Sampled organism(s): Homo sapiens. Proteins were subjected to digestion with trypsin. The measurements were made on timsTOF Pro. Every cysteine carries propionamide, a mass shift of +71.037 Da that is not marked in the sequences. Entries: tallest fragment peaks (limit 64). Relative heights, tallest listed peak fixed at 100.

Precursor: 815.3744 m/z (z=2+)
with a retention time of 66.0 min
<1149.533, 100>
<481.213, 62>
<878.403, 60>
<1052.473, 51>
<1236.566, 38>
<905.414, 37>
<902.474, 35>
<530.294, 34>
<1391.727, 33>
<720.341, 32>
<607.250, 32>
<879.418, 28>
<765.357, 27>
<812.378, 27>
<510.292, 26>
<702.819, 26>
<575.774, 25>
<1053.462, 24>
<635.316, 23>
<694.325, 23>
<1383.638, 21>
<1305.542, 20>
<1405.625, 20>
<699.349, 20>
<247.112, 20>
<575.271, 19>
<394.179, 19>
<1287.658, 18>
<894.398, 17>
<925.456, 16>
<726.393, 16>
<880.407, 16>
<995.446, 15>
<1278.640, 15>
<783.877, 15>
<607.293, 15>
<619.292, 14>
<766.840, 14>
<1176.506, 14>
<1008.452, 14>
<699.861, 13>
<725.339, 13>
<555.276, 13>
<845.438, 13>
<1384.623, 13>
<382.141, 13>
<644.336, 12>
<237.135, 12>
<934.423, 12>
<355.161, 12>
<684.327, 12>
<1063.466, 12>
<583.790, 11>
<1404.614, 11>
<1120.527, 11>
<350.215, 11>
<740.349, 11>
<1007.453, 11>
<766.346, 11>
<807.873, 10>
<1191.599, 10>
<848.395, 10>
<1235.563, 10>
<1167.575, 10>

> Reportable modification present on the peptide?
Affirmative: oxidation on M2.

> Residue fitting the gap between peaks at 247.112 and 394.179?
With a residue mass of 147.068, phenylalanine (F) matches the gap of 147.067.

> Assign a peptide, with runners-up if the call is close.
VM(+15.99)FSPFGQIEECR
Match probability: 99%

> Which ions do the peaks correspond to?
607.25 y4 | 720.34 y5 | 848.40 y6 | 905.41 y7 | 1052.47 y8 | 1149.53 y9 | 575.27 y9++ | 1236.57 y10 | 1383.64 y11 | 247.11 b2 | 394.18 b3 | 481.21 b4 | 725.34 b6 | 382.14 internal M(+15.99)FS | 575.77 y9++ isotope

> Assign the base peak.
Identity of m/z 1149.533: y9 - the last 9 residues (PFGQIEECR), charge 1+.